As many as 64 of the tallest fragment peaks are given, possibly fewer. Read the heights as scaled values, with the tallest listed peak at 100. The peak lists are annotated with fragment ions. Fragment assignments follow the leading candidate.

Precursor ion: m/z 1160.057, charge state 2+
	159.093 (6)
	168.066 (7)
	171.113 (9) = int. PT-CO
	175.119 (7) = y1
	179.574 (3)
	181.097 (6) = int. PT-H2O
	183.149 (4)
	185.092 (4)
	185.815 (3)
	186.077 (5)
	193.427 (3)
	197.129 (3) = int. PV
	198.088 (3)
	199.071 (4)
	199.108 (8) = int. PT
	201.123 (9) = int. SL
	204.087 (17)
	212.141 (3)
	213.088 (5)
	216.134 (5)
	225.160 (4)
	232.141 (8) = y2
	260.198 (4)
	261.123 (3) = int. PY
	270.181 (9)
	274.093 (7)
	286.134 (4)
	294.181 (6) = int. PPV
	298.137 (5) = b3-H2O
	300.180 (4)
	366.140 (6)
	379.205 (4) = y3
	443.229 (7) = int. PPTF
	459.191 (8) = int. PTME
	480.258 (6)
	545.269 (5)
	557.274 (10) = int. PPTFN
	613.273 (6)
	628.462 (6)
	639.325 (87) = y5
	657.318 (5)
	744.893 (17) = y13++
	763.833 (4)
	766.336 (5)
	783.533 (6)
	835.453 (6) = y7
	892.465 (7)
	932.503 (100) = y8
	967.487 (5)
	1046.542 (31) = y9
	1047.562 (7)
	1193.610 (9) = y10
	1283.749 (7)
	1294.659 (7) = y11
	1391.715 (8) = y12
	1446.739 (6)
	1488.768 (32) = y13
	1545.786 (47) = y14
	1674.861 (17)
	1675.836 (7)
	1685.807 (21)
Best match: N[+0.9840]SLPTMEGPPTFNPPVPYFGR, probability 98%
Elemental formula: C107H155N25O31S
Matched intensity: 65%
Source protein: Galectin-4 (LGALS4, P56470)
Position in protein: 177-197
Order not shown by the fragments: N1-E7, P15-V16, P17-Y18

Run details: The sample was obtained from Homo sapiens. The sample: material: colon mucosa biopsy; clinical group: rheumatoid arthritis, gastrointestinal healthy; method: label-free LC-MS/MS, Q Exactive Plus, positive DDA. Fragmentation mode: HCD.